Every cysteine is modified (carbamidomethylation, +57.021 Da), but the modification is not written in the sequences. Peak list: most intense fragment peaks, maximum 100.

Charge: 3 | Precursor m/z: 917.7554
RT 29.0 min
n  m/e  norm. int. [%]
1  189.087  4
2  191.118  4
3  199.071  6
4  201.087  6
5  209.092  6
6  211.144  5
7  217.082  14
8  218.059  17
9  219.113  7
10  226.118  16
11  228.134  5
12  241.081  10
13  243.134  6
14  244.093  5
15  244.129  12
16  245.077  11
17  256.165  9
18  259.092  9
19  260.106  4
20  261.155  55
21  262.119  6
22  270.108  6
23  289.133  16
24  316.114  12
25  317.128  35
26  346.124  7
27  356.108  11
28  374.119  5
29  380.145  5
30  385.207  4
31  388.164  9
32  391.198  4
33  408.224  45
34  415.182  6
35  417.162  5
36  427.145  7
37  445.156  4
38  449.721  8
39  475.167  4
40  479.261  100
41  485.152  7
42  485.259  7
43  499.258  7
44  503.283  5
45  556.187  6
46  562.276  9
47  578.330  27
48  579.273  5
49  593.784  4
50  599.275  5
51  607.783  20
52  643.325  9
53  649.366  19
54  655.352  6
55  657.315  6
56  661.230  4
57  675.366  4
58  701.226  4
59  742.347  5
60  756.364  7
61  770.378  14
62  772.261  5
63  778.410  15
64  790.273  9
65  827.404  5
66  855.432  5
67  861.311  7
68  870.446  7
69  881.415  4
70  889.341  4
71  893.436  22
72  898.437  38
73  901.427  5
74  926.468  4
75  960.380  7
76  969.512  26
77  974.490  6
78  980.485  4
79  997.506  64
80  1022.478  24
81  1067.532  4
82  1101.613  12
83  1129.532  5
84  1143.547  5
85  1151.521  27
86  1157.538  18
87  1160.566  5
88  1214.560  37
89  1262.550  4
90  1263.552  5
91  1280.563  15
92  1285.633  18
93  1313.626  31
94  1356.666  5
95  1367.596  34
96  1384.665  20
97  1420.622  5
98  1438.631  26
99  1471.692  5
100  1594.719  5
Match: AALENRDQVCGVASEEEDEAVAFNK
P(correct): 0.99
PTMs: only the fixed ones
Formula: C113H179N33O45S
Calculated mass: 2750.2454 Da
Matched intensity: 82%
Backbone bonds with an ion: 20 of 24
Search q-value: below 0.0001
Order not shown by the fragments: A1-L3, N5-R6, N24-K25
Assigned peaks:
- 189.087: int(SE-CO)
- 191.118: int(AF-CO)
- 199.071: int(SE-H2O)
- 201.087: int(EA)
- 217.082: int(SE)
- 218.059: int(CG)
- 219.113: int(AF)
- 228.134: int(QV)
- 241.081: int(EE-H2O)
- 243.134: int(LE)
- 244.093: int(EN)
- 244.129: y2-NH3
- 245.077: int(ED)
- 256.165: b3
- 259.092: int(EE)
- 260.106: int(VC)
- 261.155: y2
- 262.119: int(FN)
- 316.114: int(DEA)
- 317.128: int(VCG)
- 346.124: int(SEE)
- 356.108: int(EED-H2O)
- 374.119: int(EED)
- 385.207: b4
- 388.164: int(QVC)
- 391.198: y3-NH3
- 408.224: y3
- 415.182: int(DEAV)
- 417.162: int(ASEE)
- 445.156: int(EDEA)
- 449.721: b8++
- 475.167: int(SEEE)
- 479.261: y4
- 499.258: int(RDQV)
- 578.330: y5
- 579.273: b10++
- 599.275: b11-NH3++
- 607.783: b11++
- 649.366: y6
- 655.352: b6
- 657.315: b12++
- 770.378: b7
- 778.410: y7
- 870.446: a8
- 881.415: b8-NH3
- 893.436: y8
- 898.437: b8
- 969.512: a9
- 980.485: b9-NH3
- 997.506: b9
- 1022.478: y9
- 1151.521: y10
- 1157.538: b10
- 1214.560: b11
- 1262.550: y11-H2O
- 1263.552: y11-H2O isotope
- 1280.563: y11
- 1285.633: a12
- 1313.626: b12
- 1356.666: a13
- 1367.596: y12
- 1384.665: b13
- 1420.622: y13-H2O
- 1438.631: y13
- 1471.692: b14
- 1594.719: y15

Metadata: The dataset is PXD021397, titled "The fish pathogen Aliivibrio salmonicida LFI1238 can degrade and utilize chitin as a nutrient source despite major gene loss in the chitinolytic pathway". Source organism: Aliivibrio salmonicida LFI1238. Sample details: strain: LFI1238; medium: minimal medium with 1% beta-chitin as sole carbon source; time: mid-exponential phase. The proteins were cleaved with trypsin. Mass spectrometer: Q Exactive. Fragmentation method: HCD.